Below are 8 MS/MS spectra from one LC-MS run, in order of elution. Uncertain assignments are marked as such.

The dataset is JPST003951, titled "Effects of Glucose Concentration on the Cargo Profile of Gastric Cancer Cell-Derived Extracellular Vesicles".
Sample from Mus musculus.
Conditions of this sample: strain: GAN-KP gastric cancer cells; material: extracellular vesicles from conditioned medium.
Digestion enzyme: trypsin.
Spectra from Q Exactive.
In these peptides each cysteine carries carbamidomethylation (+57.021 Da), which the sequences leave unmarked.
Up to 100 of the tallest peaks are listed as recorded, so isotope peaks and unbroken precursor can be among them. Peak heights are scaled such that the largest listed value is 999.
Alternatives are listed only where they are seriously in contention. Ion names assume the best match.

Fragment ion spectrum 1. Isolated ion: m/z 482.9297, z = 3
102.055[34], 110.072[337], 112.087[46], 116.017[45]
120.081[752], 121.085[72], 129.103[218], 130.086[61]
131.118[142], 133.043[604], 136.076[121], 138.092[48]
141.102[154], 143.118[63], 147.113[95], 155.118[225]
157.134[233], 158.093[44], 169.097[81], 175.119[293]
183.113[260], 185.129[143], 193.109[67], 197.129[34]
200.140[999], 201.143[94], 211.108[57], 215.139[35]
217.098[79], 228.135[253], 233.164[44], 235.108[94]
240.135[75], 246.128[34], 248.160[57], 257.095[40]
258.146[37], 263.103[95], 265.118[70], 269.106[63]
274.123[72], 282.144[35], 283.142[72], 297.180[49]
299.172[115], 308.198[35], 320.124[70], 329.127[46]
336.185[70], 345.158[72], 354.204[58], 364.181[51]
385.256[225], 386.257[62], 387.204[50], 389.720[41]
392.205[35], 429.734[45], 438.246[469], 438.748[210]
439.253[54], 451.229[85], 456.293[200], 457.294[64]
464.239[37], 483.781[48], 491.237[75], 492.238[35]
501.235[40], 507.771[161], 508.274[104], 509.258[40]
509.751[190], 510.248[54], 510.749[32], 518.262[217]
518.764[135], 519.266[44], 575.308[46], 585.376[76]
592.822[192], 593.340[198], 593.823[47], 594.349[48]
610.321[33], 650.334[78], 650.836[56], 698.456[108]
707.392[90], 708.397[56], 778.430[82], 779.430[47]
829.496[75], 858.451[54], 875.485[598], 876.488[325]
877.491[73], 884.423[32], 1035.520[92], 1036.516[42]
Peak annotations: y1 175.12, y3 385.26, y4 456.29, y5(2+) 297.18, y6 707.39, y6(2+) 354.20, y7 778.43, y7(2+) 389.72, y8 875.49, y8(2+) 438.25, y9 1035.52, y9(2+) 518.26, y11(2+) 610.32, b2 228.14, b3 299.17, y1-NH3 158.09, y8-NH3 858.45, y8-NH3(2+) 429.73, y9-NH3(2+) 509.75, b2-NH3 211.11, b3-NH3 282.14, a2 200.14, internal-PA-CO 141.10, internal-LA-CO 157.13, internal-PA 169.10, internal-LA 185.13, internal-LC-CO 246.13, internal-LC 274.12, internal-PAN 283.14, internal-CPA 329.13, internal-ALC 345.16, internal-PANHA 491.24, immonium H 110.07, immonium R-NH3 112.09, immonium C(cam) 133.04, a2+i 201.14, y3+i 386.26, y8(2+)+i 438.75, y8(2+)+2i 439.25, y4+i 457.29, internal-PANHA+i 492.24, y9-NH3(2+)+i 510.25, y9-NH3(2+)+2i 510.75, y9(2+)+i 518.76, y9(2+)+2i 519.27, y6+i 708.40, y7+i 779.43, y8+i 876.49, y8+2i 877.49, y9+i 1036.52
Rank 1: NLALCPANHAPLR 99%
From protein: Catenin beta-1 (Ctnnb1, Q02248)

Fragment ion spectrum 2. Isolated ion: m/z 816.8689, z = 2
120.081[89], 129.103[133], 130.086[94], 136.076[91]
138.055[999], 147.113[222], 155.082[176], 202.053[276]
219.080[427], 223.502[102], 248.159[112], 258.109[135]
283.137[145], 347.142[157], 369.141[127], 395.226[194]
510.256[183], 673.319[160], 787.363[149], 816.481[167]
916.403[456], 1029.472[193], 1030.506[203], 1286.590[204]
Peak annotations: y1 147.11, y2 248.16, y3 395.23, y4 510.26, y5 673.32, y6 787.36, y7 916.40, y10 1286.59, b2 219.08, b3 347.14, y1-H2O 129.10, y1-NH3 130.09, b2-CH4SO 155.08, internal-QE 258.11, immonium F 120.08, immonium Y 136.08
Rank 1: AM(+15.99)QEQLENYDFTK 99%
From protein: EH domain-containing protein 4 (Ehd4, Q9EQP2)

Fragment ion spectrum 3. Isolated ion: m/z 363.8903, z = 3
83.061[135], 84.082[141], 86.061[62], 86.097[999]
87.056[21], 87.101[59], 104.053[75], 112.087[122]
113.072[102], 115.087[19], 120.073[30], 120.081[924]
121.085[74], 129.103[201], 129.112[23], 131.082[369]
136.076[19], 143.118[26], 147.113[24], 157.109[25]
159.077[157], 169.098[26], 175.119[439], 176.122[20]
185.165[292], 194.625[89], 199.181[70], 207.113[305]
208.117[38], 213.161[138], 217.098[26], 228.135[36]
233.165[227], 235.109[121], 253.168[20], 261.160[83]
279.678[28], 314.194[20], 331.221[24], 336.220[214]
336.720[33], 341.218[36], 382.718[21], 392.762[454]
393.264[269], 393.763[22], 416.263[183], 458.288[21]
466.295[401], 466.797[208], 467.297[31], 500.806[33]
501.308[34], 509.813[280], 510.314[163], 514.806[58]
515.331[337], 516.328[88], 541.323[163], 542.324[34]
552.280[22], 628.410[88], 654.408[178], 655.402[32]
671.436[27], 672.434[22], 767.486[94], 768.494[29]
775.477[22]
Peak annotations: y1 175.12, y2 331.22, y4(2+) 279.68, y5 671.44, y5(2+) 336.22, y6(2+) 392.76, y7(2+) 466.30, y8(2+) 509.81, b2 159.08, y1-H2O 157.11, y2-NH3 314.19, y4-NH3 541.32, y5-NH3 654.41, y6-NH3 767.49, y8-H2O(2+) 500.81, a2 131.08, internal-SF-CO 207.11, internal-SF-H2O 217.10, internal-LN 228.14, internal-FL-CO 233.17, internal-SF 235.11, internal-FL 261.16, internal-LLN 341.22, immonium L/I 86.10, immonium N 87.06, immonium R-NH3 112.09, immonium F 120.08, immonium L/I+i 87.10, immonium F+i 121.09, y1+i 176.12, internal-SF-CO+i 208.12, y5(2+)+i 336.72, y6(2+)+i 393.26, y6(2+)+2i 393.76, y7(2+)+i 466.80, y7(2+)+2i 467.30, y8-H2O(2+)+i 501.31, y8(2+)+i 510.31, y4-NH3+i 542.32, y5+i 672.43, y6-NH3+i 768.49
Rank 1: ASFLLNLRR 99%
From protein: Unconventional myosin-Ic (Myo1c, Q9WTI7)

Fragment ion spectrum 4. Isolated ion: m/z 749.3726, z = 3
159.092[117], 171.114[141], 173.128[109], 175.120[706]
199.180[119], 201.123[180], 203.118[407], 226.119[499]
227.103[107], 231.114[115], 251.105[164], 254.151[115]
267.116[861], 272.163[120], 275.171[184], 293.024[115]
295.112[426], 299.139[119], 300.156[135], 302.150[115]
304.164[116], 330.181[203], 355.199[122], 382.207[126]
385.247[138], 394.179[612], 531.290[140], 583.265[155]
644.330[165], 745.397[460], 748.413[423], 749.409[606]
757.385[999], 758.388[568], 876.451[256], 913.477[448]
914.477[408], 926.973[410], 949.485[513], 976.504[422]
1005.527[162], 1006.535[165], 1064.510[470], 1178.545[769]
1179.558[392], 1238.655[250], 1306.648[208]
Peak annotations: y1 175.12, y6 745.40, y8 949.49, y9 1064.51, y10 1178.55, y11 1306.65, y16(2+) 876.45, y17(2+) 926.97, y18(2+) 976.50, b2 295.11, b3 394.18, b2-CH4SO 231.11, b3-CH4SO 330.18, a2 267.12, internal-VT-CO 173.13, internal-VT 201.12, y10+i 1179.56
Rank 1: M(+15.99)FVTGFGALKNDGFTQNNLR 90%
From protein: Transmembrane protease serine 11E (Tmprss11e, Q5S248)

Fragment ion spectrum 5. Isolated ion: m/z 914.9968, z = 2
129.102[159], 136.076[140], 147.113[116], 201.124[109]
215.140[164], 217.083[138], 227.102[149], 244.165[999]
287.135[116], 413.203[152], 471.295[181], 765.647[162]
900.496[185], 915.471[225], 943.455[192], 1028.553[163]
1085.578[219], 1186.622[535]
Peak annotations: y1 147.11, y2 244.17, y5 471.30, y9 900.50, y10 1028.55, y11 1085.58, y12 1186.62, b2 215.14, y1-H2O 129.10, internal-LS 201.12, internal-SE 217.08, internal-TGQ 287.14
Rank 1: LTLSEVTGQGLCVGAVPK 90%

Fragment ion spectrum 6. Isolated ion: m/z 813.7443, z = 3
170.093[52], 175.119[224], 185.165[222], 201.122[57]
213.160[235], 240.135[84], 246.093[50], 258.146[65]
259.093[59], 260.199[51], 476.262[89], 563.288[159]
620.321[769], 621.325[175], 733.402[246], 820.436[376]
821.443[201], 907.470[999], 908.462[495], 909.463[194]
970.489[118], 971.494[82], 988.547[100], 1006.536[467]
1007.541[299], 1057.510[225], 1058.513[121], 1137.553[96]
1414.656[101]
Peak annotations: y1 175.12, y4 476.26, y5 563.29, y6 620.32, y7 733.40, y8 820.44, y9 907.47, y10 1006.54, y11 1137.55, b9 970.49, internal-SL 201.12, internal-EK-H2O 240.14, internal-NM 246.09, internal-EK 258.15, y6+i 621.33, y8+i 821.44, b9+i 971.49, y10+i 1007.54
Rank 1: GSEKPLEQTFANMVSSLGSGMIR 90%
From protein: Phosphatidylinositol-3-phosphatase SAC1 (Sacm1l, Q9EP69)

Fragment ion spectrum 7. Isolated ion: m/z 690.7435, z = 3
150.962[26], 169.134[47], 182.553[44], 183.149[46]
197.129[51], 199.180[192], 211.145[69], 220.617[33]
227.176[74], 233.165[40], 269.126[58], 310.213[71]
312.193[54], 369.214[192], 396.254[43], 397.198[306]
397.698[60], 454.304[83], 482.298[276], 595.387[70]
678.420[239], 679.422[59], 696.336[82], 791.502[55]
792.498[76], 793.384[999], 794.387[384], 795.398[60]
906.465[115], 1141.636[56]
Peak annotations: y7 696.34, y8 793.38, y8(2+) 397.20, y9 906.47, b2 227.18, b6 595.39, a2 199.18, internal-PV-CO 169.13, internal-LP-CO 183.15, internal-PV 197.13, internal-LP 211.15, internal-PGN 269.13, internal-IPV 310.21, internal-PLT 312.19, internal-PLTG 369.21, internal-PLTGI 482.30, y8(2+)+i 397.70, y8+i 794.39
Rank 1: ILPLTGIPVLFLPGNAGSYK 90%
From protein: GPI inositol-deacylase (Pgap1, Q3UUQ7)

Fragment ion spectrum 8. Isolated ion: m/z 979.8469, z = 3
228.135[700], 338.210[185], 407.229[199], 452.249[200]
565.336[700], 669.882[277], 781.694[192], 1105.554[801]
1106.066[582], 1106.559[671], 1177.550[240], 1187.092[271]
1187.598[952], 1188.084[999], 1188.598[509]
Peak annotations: y11(2+) 669.88, y19(2+) 1105.55, y20(2+) 1187.09, b3 338.21, b4 452.25, b5 565.34, internal-LN 228.14
Rank 1: (-17.03)-QILNLYAEENAIEDTIFYLGEALRR 60%